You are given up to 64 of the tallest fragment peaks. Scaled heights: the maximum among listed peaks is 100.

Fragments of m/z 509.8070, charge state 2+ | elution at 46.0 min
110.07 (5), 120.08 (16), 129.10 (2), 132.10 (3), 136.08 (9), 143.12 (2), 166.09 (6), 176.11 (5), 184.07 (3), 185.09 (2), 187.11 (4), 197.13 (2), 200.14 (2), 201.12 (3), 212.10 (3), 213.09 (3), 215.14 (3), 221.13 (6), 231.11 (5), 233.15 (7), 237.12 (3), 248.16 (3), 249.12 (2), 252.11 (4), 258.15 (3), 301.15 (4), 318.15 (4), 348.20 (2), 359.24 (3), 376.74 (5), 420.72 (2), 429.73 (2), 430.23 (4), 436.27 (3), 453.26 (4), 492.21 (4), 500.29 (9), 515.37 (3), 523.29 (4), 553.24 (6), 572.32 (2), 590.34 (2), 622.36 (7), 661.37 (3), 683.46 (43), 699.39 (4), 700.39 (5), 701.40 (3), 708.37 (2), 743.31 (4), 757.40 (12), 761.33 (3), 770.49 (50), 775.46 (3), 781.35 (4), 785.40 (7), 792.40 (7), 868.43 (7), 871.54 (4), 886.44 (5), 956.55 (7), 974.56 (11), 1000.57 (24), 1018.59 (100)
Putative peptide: FTSPAVKRL
Estimated probability: 0.99
Alternatives: none found
Modifications: none
Precursor mass error: +2.3 ppm
Backbone bonds with an ion: 5 of 8
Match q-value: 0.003
Stretches of unproven order: P4-A5, V6-R8
Interpreted peaks: 120.08 (imm. F) | 132.10 (y1) | 221.13 (a2) | 231.11 (b2-18) | 249.12 (b2) | 318.15 (b3-18) | 376.74 (y7-18(2+)) | 436.27 (y8(2+)) | 515.37 (y4) | 683.46 (y6) | 770.49 (y7) | 871.54 (y8)

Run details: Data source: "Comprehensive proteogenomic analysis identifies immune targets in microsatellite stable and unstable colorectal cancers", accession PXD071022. The specimen is from Homo sapiens. The sample: material: primary tumor tissue (colon); clinical group: colorectal adenocarcinoma; extract: HLA class I peptides (W6/32 immunoprecipitation). The workflow contained no protease digestion step. MS instrument: Orbitrap Ascend.